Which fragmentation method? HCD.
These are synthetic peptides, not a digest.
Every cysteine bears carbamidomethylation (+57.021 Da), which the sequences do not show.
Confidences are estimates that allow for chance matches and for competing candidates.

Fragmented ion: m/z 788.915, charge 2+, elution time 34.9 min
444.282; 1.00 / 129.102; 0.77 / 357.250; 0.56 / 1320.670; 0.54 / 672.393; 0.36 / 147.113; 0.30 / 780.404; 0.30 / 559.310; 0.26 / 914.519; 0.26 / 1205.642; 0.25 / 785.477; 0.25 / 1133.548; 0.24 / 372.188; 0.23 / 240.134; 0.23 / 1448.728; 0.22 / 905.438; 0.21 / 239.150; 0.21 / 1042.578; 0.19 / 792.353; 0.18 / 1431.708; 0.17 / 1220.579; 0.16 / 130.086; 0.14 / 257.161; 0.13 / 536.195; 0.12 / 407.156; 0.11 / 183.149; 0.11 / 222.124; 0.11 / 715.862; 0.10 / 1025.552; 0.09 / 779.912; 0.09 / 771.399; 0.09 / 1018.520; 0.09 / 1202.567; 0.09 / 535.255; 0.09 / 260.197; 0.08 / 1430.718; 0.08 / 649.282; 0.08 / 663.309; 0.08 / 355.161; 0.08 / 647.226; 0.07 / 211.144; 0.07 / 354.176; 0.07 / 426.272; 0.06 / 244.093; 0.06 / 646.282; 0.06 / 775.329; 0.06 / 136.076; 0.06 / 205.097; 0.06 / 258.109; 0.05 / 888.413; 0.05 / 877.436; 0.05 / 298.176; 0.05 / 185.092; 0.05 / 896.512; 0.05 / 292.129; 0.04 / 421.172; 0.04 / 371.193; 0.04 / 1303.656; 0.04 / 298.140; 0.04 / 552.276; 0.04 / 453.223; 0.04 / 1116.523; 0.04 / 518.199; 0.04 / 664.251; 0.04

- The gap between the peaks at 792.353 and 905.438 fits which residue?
  The residue mass of leucine or isoleucine (L/I) is 113.084, which matches the gap of 113.085.

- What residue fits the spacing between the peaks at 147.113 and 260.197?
  Gap 113.084: leucine or isoleucine (L/I), residue mass 113.084.

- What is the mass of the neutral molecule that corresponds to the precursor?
  1575.815 Da, the result of (m/z minus 1.00728) times 2.

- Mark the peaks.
  - 129.102: y1-H2O
- 130.086: y1-NH3
- 136.076: Imm-Y
- 147.113: y1
- 183.149: PI-CO internal
- 185.092: SP internal
- 211.144: PI internal
- 239.150: b2-H2O
- 240.134: b2-NH3
- 244.093: QD internal
- 257.161: b2
- 258.109: QE internal
- 260.197: y2
- 292.129: YQ internal
- 298.176: SPI internal
- 354.176: b3-H2O
- 355.161: b3-NH3
- 357.250: y3
- 371.193: QEI internal
- 372.188: b3
- 407.156: QDY internal
- 421.172: YQE internal
- 426.272: y4-H2O
- 444.282: y4
- 453.223: b7^2
- 535.255: b4
- 536.195: DYQE internal
- 559.310: y5
- 646.282: b5-NH3
- 663.309: b5
- 672.393: y6
- 715.862: b12^2
- 775.329: b6-NH3
- 779.912: precursor-H2O^2
- 780.404: precursor-NH3^2
- 785.477: y7
- 792.353: b6
- 888.413: b7-NH3
- 896.512: y8-H2O
- 905.438: b7
- 914.519: y8
- 1018.520: b8
- 1025.552: y9-NH3
- 1042.578: y9
- 1116.523: b9-NH3
- 1133.548: b9
- 1202.567: b10-H2O
- 1205.642: y10
- 1220.579: b10
- 1320.670: y11
- 1430.718: b12
- 1431.708: y12-NH3
- 1448.728: y12

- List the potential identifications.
  KQDYQEILDSPIK - 99%

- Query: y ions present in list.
  y1, y2, y3, y4, y5, y6, y7, y8, y9, y10, y11 and y12.

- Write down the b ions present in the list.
  b2, b3, b4, b5, b6, b7, b8, b9, b10 and b12.

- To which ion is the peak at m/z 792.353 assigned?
  You are looking at b6 at m/z 792.353, which corresponds to the first 6 residues (KQDYQE), charge 1+.